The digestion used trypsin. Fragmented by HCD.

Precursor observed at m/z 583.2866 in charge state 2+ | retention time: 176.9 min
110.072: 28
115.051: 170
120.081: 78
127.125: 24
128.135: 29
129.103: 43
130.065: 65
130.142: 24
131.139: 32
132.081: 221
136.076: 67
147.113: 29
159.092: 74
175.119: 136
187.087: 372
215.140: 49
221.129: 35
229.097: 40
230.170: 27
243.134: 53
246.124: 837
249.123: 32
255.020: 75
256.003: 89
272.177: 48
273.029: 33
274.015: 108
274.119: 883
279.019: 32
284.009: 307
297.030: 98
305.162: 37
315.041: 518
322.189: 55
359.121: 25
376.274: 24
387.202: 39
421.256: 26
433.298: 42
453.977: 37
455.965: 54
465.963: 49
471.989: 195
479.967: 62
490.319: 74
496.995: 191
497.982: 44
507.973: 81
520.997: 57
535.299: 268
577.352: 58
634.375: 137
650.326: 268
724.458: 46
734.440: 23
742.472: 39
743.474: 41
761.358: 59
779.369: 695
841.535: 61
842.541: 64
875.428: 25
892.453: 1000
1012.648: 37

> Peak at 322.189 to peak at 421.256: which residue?
Subtraction gives 99.067, which matches the residue mass of valine (V) (99.068).

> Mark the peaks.
175.119 -> y1, 322.189 -> y2, 421.256 -> y3, 535.299 -> y4, 650.326 -> y5, 779.369 -> y6, 892.453 -> y7, 274.119 -> b2, 387.202 -> b3, 305.162 -> y2-NH3, 761.358 -> y6-H2O, 875.428 -> y7-NH3, 246.124 -> a2, 215.140 -> internal IE-CO, 243.134 -> internal IE, 359.121 -> internal EDN, 120.081 -> F immonium, 159.092 -> W immonium

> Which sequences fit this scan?
1. SWIEDNVFR (almost certain, 99%)

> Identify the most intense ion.
The annotation at m/z 892.453 is y7, which stands for the last 7 residues (IEDNVFR), charge 1+.